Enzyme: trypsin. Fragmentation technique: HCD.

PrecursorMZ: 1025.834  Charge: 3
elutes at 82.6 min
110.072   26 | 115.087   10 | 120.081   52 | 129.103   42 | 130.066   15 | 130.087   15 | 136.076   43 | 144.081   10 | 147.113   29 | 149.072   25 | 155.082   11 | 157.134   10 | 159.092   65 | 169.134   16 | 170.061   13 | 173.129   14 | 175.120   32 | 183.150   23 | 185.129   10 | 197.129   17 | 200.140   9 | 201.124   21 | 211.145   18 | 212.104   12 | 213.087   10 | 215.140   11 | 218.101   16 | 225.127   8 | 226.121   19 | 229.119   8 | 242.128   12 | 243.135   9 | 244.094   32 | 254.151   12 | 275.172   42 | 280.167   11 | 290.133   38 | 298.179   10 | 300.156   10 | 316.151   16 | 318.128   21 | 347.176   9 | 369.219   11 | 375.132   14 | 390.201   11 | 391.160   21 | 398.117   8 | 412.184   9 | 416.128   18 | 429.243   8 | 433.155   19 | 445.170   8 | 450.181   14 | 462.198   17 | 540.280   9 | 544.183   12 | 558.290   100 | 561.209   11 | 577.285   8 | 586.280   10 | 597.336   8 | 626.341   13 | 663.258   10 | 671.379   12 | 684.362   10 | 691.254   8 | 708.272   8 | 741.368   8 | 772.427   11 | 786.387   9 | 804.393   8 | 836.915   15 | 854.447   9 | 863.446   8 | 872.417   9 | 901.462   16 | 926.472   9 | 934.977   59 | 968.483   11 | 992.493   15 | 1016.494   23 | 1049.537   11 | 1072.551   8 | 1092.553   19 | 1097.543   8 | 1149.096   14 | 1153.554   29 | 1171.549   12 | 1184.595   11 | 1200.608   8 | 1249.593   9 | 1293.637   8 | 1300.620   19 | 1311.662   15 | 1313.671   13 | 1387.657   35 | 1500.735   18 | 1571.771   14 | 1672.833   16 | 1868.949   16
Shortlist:
1) WMDQFALSLDPVTALSFHDETLPADGAK: confident
Monoisotopic mass: 3074.4695 Da | Explained intensity: 69% | Bond coverage: 22 of 27 | Precursor neutral mass: 3074.480 Da
Ion assignments: H immonium 110.072, F immonium 120.081, y1-H2O+ 129.103, y1-NH3+ 130.087, y1+ 147.113, internal AL-CO 157.134, W immonium 159.092, internal PV-CO 169.134, internal LP-CO 183.150, internal AL 185.129, internal PV 197.129, y2-H2O+ 200.140, y2-NH3+ 201.124, internal LP 211.145, internal DP 213.087, internal TL 215.140, internal LD 229.119, internal DQ 244.094, y3+ 275.172, internal PVT-H2O 280.167, a2+ 290.133, internal PVT 298.179, internal SLD 316.151, b2+ 318.128, internal QFA 347.176, internal MDQ 375.132, y4+ 390.201, internal DQF 391.160, internal PADGA 412.184, b3+ 433.155, internal DQFA 462.198, y6-H2O+ 540.280, b4-NH3+ 544.183, y6+ 558.290, b4+ 561.209, y11++ 577.285, y7+ 671.379, b5-NH3+ 691.254, y8+ 772.427, y15++ 786.387, y16++ 836.915, y9+ 901.462, y18-NH3++ 926.472, y18++ 934.977, y19++ 992.493, y10+ 1016.494, y21++ 1092.553, y22++ 1149.096, y11+ 1153.554, y23++ 1184.595, y12+ 1300.620, y25-NH3++ 1313.671, y13+ 1387.657, y14+ 1500.735, y15+ 1571.771, y16+ 1672.833, y18+ 1868.949
Looks chimeric with: NPAYPDTLYVDPLIGPDTVSTM[Oxidation]PDQALQAFIDHGSVAR, 4+, precursor 1026.00. Ions: y1+ 175.120, b2+ 212.104, y6+ 626.341, y7+ 741.368, y8+ 854.447, b8+ 872.417, y10+ 1072.551